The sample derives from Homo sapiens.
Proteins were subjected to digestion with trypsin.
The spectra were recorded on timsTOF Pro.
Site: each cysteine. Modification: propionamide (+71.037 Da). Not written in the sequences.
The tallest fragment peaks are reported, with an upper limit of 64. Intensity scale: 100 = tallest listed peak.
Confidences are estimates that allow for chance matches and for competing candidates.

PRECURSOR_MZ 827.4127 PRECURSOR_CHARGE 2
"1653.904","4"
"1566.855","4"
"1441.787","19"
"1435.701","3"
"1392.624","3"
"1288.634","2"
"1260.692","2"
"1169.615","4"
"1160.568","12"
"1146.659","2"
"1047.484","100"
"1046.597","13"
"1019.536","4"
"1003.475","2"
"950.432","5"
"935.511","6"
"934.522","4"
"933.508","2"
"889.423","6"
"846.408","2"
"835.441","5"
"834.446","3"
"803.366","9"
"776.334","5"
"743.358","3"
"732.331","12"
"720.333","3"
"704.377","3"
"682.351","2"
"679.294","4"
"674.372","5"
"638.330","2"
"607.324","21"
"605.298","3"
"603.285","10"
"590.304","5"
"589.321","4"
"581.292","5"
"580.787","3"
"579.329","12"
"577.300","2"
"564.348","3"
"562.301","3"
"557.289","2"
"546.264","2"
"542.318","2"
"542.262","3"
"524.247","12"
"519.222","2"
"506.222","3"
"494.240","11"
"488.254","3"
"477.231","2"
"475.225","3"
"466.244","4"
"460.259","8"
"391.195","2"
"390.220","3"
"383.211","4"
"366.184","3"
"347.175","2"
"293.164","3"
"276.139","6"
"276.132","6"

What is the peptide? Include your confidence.
FAFQLPFAEGAGDGAR (confidence 99%)

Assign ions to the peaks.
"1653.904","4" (unassigned)
"1566.855","4" (unassigned)
"1441.787","19" (unassigned)
"1435.701","3" (y_14+)
"1392.624","3" (unassigned)
"1288.634","2" (y_13+)
"1260.692","2" (unassigned)
"1169.615","4" (unassigned)
"1160.568","12" (y_12+)
"1146.659","2" (unassigned)
"1047.484","100" (y_11+)
"1046.597","13" (unassigned)
"1019.536","4" (unassigned)
"1003.475","2" (unassigned)
"950.432","5" (y_10+)
"935.511","6" (unassigned)
"934.522","4" (unassigned)
"933.508","2" (unassigned)
"889.423","6" (unassigned)
"846.408","2" (unassigned)
"835.441","5" (unassigned)
"834.446","3" (unassigned)
"803.366","9" (y_9+)
"776.334","5" (unassigned)
"743.358","3" (unassigned)
"732.331","12" (y_8+)
"720.333","3" (unassigned)
"704.377","3" (b_6+)
"682.351","2" (unassigned)
"679.294","4" (unassigned)
"674.372","5" (unassigned)
"638.330","2" (unassigned)
"607.324","21" (b_5+)
"605.298","3" (unassigned)
"603.285","10" (y_7+)
"590.304","5" (b_5-NH3+)
"589.321","4" (b_5-H2O+)
"581.292","5" (y_12++ M+1)
"580.787","3" (y_12++)
"579.329","12" (a_5+)
"577.300","2" (unassigned)
"564.348","3" (unassigned)
"562.301","3" (unassigned)
"557.289","2" (unassigned)
"546.264","2" (y_6+)
"542.318","2" (unassigned)
"542.262","3" (unassigned)
"524.247","12" (y_11++)
"519.222","2" (unassigned)
"506.222","3" (unassigned)
"494.240","11" (b_4+)
"488.254","3" (unassigned)
"477.231","2" (unassigned)
"475.225","3" (y_5+)
"466.244","4" (a_4+)
"460.259","8" (internal-AFQL)
"391.195","2" (unassigned)
"390.220","3" (unassigned)
"383.211","4" (unassigned)
"366.184","3" (b_3+)
"347.175","2" (internal-AFQ)
"293.164","3" (unassigned)
"276.139","6" (unassigned)
"276.132","6" (unassigned)

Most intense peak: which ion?
The m/z 1047.484 peak is y_11+, meaning the last 11 residues (PFAEGAGDGAR), charge 1+.

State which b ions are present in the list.
b3, b4, b5 and b6.